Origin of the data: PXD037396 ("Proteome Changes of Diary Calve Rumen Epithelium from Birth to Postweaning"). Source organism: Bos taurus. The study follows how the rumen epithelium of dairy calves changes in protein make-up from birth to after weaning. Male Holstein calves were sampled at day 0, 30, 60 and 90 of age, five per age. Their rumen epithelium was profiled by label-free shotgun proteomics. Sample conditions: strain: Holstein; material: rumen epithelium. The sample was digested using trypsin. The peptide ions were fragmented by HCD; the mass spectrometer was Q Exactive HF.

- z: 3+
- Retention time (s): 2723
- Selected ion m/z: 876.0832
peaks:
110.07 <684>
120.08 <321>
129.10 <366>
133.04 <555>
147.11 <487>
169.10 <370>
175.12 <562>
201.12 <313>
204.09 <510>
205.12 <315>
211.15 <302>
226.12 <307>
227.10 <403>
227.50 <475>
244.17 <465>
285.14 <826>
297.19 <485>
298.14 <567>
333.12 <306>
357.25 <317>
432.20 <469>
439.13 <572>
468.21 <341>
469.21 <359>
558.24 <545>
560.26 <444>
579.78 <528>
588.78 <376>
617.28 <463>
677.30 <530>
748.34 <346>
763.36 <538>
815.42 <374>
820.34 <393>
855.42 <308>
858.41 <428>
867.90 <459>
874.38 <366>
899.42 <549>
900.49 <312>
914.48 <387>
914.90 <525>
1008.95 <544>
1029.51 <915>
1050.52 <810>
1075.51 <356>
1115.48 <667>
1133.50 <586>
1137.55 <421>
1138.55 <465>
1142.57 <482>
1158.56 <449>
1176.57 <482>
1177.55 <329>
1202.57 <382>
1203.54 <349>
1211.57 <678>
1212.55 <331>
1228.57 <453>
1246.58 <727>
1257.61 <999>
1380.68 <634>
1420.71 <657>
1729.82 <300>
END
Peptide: FHFQGPC[Carbamidomethyl]GTTLPEALAPHETETVS (0.90)
Modifications: carbamidomethylation on C7
Calculated mass: 2625.2170 Da
Error: +4.1 ppm
Share of listed intensity explained: 34%
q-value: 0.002
From protein: NAD-dependent protein deacylase sirtuin-5, mitochondrial (SIRT5, Q3ZBQ0)
Location: 287-310
Protein's organism: Bos taurus
Residues the ladder does not order: F1-H2, P6-C7, G8-T10, P12-A16, P17-T22, V23-S24
Annotated peaks: 205.12 y2, 899.42 y8, 1380.68 y13, 285.14 b2, 432.20 b3, 560.26 b4, 617.28 b5, 874.38 b7, 1133.50 b10, 1246.58 b11, 1211.57 b22^2, 1115.48 b10-18, 558.24 b10-18^2, 1228.57 b11-18, 763.36 b14-18^2, 855.42 b16-18^2, 1202.57 b22-18^2, 298.14 internal PEA, 110.07 immonium H, 120.08 immonium F